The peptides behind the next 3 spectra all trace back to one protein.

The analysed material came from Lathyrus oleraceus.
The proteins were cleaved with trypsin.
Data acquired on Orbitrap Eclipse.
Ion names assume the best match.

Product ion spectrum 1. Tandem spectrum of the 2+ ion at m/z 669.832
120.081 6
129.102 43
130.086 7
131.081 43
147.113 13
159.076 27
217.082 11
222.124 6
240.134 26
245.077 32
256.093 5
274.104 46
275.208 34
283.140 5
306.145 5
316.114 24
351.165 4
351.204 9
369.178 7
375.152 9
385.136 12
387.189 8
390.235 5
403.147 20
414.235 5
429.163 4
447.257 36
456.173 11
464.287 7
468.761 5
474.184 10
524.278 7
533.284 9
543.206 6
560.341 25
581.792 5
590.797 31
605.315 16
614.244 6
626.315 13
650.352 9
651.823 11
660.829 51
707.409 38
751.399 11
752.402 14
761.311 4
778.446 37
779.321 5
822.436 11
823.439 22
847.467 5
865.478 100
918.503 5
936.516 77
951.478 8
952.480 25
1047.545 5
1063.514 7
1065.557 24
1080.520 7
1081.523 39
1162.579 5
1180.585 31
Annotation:
m/z 147.113: y1 +K
m/z 275.208: y2 +K
m/z 390.235: y3 +D
m/z 447.257: y4 +G
m/z 560.341: y5 +I
m/z 707.409: y6 +F
m/z 778.446: y7 +A
m/z 865.478: y8 +S
m/z 936.516: y9 +A
m/z 468.761: y9++
m/z 1065.557: y10 +E
m/z 533.284: y10++
m/z 1180.585: y11 +D
m/z 590.797: y11++
m/z 626.315: y12++ +A
m/z 159.076: b2 +SA
m/z 274.104: b3 +D
m/z 403.147: b4 +E
m/z 474.184: b5 +A
m/z 779.321: b8 +SAF
m/z 129.102: y1-H2O
m/z 130.086: y1-NH3
m/z 847.467: y8-H2O
m/z 918.503: y9-H2O
m/z 1047.545: y10-H2O
m/z 524.278: y10-H2O++
m/z 1162.579: y11-H2O
m/z 581.792: y11-H2O++
m/z 256.093: b3-H2O
m/z 385.136: b4-H2O
m/z 456.173: b5-H2O
m/z 543.206: b6-H2O
m/z 614.244: b7-H2O
m/z 761.311: b8-H2O
m/z 131.081: a2
m/z 375.152: a4
m/z 660.829: p-H2O++
m/z 217.082: internal DE-CO
m/z 245.077: internal DE
m/z 306.145: internal SAF
m/z 316.114: internal ADE
m/z 414.235: internal IGDK
m/z 120.081: imm. F
Sequence: SADEASAFIGDKK
ID confidence: 99%

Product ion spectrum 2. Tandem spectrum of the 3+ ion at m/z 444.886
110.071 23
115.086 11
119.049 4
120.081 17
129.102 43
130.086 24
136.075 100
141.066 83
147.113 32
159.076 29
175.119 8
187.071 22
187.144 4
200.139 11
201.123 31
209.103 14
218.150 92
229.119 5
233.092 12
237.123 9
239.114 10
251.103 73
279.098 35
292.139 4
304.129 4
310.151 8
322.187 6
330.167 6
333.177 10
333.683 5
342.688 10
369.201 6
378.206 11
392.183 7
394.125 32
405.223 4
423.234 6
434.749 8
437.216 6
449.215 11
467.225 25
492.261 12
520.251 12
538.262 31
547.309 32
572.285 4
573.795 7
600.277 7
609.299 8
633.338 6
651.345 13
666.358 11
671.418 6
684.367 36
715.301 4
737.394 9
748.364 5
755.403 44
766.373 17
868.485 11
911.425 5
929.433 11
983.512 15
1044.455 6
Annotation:
m/z 147.113: y1 +K
m/z 218.150: y2 +A
m/z 333.177: y3 +D
m/z 547.309: y5 +TL
m/z 684.367: y6 +H
m/z 342.688: y6++
m/z 755.403: y7 +A
m/z 378.206: y7++
m/z 868.485: y8 +I
m/z 434.749: y8++
m/z 983.512: y9 +D
m/z 492.261: y9++
m/z 573.795: y10++ +Y
m/z 187.071: b2 +AD
m/z 129.102: y1-H2O
m/z 130.086: y1-NH3
m/z 200.139: y2-H2O
m/z 201.123: y2-NH3
m/z 666.358: y6-H2O
m/z 333.683: y6-H2O++
m/z 737.394: y7-H2O
m/z 369.201: y7-H2O++
m/z 159.076: a2
m/z 209.103: internal AH
m/z 229.119: internal DI
m/z 239.114: internal HT
m/z 251.103: internal DY-CO
m/z 279.098: internal DY
m/z 292.139: internal AHT-H2O
m/z 310.151: internal AHT
m/z 322.187: internal IAH
m/z 330.167: internal TLD
m/z 392.183: internal YDI
m/z 394.125: internal DYD
m/z 423.234: internal IAHT
m/z 437.216: internal DIAH
m/z 467.225: internal HTLD
m/z 110.071: imm. H
m/z 136.075: imm. Y
Sequence: ADYDIAHTLDAK
ID confidence: 99%

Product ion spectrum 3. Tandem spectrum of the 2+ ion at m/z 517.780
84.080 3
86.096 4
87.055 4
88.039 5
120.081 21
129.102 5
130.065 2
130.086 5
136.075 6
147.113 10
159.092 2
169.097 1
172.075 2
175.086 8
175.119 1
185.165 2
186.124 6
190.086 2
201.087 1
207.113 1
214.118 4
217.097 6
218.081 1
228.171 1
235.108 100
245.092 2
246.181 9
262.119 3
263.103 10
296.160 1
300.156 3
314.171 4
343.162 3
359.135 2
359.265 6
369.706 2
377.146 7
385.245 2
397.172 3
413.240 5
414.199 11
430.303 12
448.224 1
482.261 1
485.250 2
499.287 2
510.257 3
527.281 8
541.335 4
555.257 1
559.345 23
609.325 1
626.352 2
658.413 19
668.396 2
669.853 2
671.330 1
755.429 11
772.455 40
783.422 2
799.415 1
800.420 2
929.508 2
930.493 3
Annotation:
m/z 147.113: y1 +K
m/z 246.181: y2 +V
m/z 359.265: y3 +L
m/z 430.303: y4 +A
m/z 559.345: y5 +E
m/z 658.413: y6 +V
m/z 772.455: y7 +N
m/z 263.103: b2 +DF
m/z 377.146: b3 +N
m/z 129.102: y1-H2O
m/z 130.086: y1-NH3
m/z 228.171: y2-H2O
m/z 541.335: y5-H2O
m/z 755.429: y7-NH3
m/z 245.092: b2-H2O
m/z 359.135: b3-H2O
m/z 88.039: a1
m/z 235.108: a2
m/z 186.124: internal NV-CO
m/z 201.087: internal EA
m/z 214.118: internal NV
m/z 262.119: internal FN
m/z 296.160: internal EAL-H2O
m/z 300.156: internal VEA
m/z 314.171: internal EAL
m/z 343.162: internal NVE
m/z 413.240: internal VEAL
m/z 414.199: internal NVEA
m/z 84.080: imm. K-NH3
m/z 86.096: imm. L/I
m/z 87.055: imm. N
m/z 120.081: imm. F
Sequence: DFNVEALVK
ID confidence: 99%

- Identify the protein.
  Protein disulfide-isomerase (KIW84_052612, A0A9D4WP68, Pisum sativum).

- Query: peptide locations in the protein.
  SADEASAFIGDKK (150-162), ADYDIAHTLDAK (189-200), DFNVEALVK (229-237).

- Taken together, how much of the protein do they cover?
  That is 34 of 510 residues, so 7%.